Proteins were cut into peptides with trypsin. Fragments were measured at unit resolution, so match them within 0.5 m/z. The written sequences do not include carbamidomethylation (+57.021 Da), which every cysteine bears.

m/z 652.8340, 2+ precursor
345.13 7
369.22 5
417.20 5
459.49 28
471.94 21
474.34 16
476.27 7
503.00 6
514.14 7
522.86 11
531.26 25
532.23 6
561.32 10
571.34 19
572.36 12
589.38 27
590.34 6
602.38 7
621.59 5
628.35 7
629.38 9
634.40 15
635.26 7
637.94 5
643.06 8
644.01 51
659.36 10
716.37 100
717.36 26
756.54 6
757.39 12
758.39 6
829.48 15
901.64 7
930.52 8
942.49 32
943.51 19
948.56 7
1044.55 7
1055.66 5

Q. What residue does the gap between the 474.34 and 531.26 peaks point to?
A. Observed difference: 56.92. Matching residue: glycine (G). Residue mass: 57.02.

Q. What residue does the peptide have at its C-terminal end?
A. R (arginine).

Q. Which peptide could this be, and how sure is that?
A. FLNTLGGAGGGAGGR 0.99

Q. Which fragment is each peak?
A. 716.37: y10, 644.01: precursor-H2O^2, 589.38: b5, 717.36: y10+i, 531.26: y7, 571.34: b5-H2O, 474.34: y6, 829.48: y11, 757.39: b8-NH3, 522.86: y13^2, 659.36: y9, 561.32: a5, 629.38: b6-NH3, 930.52: y12, 602.38: y8, 476.27: b4, 628.35: b6-H2O, 1044.55: y13, 590.34: b5+i, 756.54: b8-H2O, 532.23: y7+i, 758.39: b8-NH3+i, 417.20: y5, 1055.66: b13-H2O

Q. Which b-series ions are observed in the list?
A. b4 and b5.

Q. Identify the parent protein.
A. DEAD box protein 1 (CHLRE_03g188750v5, A0A2K3DY65), residues 544 to 558.

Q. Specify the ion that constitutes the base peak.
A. m/z 716.37 is y10: the last 10 residues (GGAGGGAGGR), charge 1+.

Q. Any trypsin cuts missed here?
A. Zero missed sites.